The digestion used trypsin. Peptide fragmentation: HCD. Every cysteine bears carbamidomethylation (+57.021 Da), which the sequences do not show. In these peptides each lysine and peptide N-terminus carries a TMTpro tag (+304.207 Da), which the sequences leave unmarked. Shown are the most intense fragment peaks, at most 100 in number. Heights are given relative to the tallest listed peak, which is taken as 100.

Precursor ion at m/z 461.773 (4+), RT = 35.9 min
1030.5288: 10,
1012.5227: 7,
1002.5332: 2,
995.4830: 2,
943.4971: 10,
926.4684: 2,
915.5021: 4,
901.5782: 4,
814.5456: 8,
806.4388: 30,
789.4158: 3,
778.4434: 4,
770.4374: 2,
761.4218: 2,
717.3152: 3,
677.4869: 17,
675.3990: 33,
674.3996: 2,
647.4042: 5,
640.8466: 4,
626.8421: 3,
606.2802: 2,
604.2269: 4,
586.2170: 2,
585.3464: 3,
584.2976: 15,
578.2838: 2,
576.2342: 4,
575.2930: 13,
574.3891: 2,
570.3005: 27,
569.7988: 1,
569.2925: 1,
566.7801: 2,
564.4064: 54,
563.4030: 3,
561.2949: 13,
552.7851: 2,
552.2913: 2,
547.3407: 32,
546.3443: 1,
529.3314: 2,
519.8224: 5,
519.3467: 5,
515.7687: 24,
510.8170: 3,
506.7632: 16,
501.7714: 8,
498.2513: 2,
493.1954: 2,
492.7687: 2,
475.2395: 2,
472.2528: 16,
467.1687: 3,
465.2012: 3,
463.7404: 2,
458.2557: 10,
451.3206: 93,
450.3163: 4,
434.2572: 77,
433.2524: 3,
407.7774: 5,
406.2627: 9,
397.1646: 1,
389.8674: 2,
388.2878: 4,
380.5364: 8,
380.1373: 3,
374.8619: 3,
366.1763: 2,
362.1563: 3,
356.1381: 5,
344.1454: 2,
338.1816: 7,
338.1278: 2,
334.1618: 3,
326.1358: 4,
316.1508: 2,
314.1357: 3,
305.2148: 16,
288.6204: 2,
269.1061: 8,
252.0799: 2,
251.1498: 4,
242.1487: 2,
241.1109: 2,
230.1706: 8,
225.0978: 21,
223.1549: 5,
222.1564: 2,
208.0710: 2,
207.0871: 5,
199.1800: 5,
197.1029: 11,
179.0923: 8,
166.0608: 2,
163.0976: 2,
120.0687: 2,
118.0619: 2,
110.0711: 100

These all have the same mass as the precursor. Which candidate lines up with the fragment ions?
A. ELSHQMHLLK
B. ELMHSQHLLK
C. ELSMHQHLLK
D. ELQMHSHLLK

The peptide is ELQMHSHLLK (D). The matched b and y ions number 13 for A, 13 for B, 13 for C and 20 for D.

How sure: 0.99
Peak annotations:
110.0711,imm. H
197.1029,int HS-CO
207.0871,int HS-H2O
223.1549,int HL-CO
225.0978,int HS
241.1109,int MH-CO
242.1487,int LQ
251.1498,int HL
269.1061,int MH
305.2148,intact tag
338.1278,int MHS-H2O
338.1816,int SHL
344.1454,int HSH-H2O
356.1381,int MHS
362.1563,int HSH
389.8674,b7^3
397.1646,int QMH
406.2627,a1
407.7774,y4^2
433.2524,y8^3
434.2572,b1
451.3206,y1
463.7404,b5-NH3^2
472.2528,b5^2
475.2395,int HSHL
493.1954,int MHSH
506.7632,b6-H2O^2
510.8170,y6-H2O^2
515.7687,b6^2
519.3467,a2
519.8224,y6^2
529.3314,b2-H2O
547.3407,b2
564.4064,y2
575.2930,b7-H2O^2
584.2976,b7^2
585.3464,y7^2
640.8466,b8^2
647.4042,a3
675.3990,b3
677.4869,y3
778.4434,a4
789.4158,b4-NH3
806.4388,b4
814.5456,y4
901.5782,y5
915.5021,a5
926.4684,b5-NH3
943.4971,b5
1002.5332,a6
1012.5227,b6-H2O
1030.5288,b6